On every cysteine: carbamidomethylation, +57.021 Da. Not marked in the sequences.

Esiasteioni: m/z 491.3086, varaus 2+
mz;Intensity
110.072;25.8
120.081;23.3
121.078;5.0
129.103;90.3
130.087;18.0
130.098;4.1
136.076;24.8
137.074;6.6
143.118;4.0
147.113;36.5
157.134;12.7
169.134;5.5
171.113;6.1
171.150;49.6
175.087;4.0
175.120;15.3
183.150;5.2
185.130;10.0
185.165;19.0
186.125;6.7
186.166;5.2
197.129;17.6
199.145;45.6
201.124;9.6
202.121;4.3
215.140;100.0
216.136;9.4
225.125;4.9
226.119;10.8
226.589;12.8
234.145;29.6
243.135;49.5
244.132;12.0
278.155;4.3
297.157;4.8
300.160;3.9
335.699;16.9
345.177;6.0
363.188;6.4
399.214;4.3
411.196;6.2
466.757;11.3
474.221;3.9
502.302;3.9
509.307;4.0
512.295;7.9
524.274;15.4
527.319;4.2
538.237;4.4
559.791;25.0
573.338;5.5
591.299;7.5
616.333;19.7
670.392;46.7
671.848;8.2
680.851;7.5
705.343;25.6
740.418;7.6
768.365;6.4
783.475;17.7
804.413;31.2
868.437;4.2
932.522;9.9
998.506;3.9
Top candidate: VVLPANQLK
Assignment confidence: almost certain
Close rivals: none close
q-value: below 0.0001 | Neutral mass: 980.603 Da
What each peak is: 129.103 y_1-H2O, 130.087 y_1-NH3, 147.113 y_1, 171.150 a_2, 199.145 b_2, 335.699 y_6^2, 502.302 y_4, 573.338 y_5, 670.392 y_6, 783.475 y_7
Apparently also in the isolation window: LELADKVNVEESK (3+, m/z 491.93): 234.145 y_2, 243.135 b_2, 363.188 y_3, 591.299 y_5, 705.343 y_6, 804.413 y_7

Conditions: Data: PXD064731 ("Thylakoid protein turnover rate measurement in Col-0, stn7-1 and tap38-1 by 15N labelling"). The sample under study is from Arabidopsis thaliana. Enzymatic digestion was performed using trypsin. MS2 spectra: HCD, acquired on Orbitrap Exploris 240.